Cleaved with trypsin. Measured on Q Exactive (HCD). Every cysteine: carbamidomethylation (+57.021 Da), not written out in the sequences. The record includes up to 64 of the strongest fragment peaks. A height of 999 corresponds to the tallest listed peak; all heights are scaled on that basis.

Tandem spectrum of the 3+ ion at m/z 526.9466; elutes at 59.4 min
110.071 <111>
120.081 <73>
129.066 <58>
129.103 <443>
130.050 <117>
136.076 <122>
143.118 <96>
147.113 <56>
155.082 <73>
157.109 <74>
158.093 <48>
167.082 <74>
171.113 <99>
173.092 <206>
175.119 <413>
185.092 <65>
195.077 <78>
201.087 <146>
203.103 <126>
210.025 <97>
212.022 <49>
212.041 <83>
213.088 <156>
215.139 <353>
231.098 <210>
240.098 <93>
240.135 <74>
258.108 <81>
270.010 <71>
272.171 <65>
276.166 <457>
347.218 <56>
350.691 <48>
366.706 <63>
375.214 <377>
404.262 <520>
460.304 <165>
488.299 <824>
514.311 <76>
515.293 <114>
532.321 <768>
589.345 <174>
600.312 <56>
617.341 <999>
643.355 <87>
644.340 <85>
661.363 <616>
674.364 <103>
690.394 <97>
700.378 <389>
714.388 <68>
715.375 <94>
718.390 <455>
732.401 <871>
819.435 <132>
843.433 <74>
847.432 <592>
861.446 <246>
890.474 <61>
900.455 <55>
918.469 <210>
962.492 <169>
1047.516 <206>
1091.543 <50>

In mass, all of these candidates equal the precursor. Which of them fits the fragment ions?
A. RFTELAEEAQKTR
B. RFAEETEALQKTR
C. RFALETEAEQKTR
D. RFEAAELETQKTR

Option C. Matched b and y ions stand at 10 for A, 6 for B, 17 for C and 5 for D.

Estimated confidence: 99%
Peak annotations: 175.119 (y1 +R) | 276.166 (y2 +T) | 404.262 (y3 +K) | 532.321 (y4 +Q) | 661.363 (y5 +E) | 732.401 (y6 +A) | 366.706 (y6 2+) | 861.446 (y7 +E) | 962.492 (y8 +T) | 1091.543 (y9 +E) | 375.214 (b3 +RFA) | 488.299 (b4 +L) | 617.341 (b5 +E) | 718.390 (b6 +T) | 847.432 (b7 +E) | 918.469 (b8 +A) | 1047.516 (b9 +E) | 157.109 (y1-H2O) | 158.093 (y1-NH3) | 514.311 (y4-H2O) | 515.293 (y4-NH3) | 643.355 (y5-H2O) | 644.340 (y5-NH3) | 714.388 (y6-H2O) | 715.375 (y6-NH3) | 843.433 (y7-H2O) | 600.312 (b5-NH3) | 700.378 (b6-H2O) | 350.691 (b6-H2O 2+) | 900.455 (b8-H2O) | 347.218 (a3) | 460.304 (a4) | 589.345 (a5) | 690.394 (a6) | 819.435 (a7) | 890.474 (a8) | 173.092 (internal EA-CO) | 201.087 (internal EA) | 203.103 (internal ET-CO) | 213.088 (internal ET-H2O) | 231.098 (internal ET) | 240.098 (internal EQ-H2O) | 258.108 (internal EQ) | 120.081 (F immonium)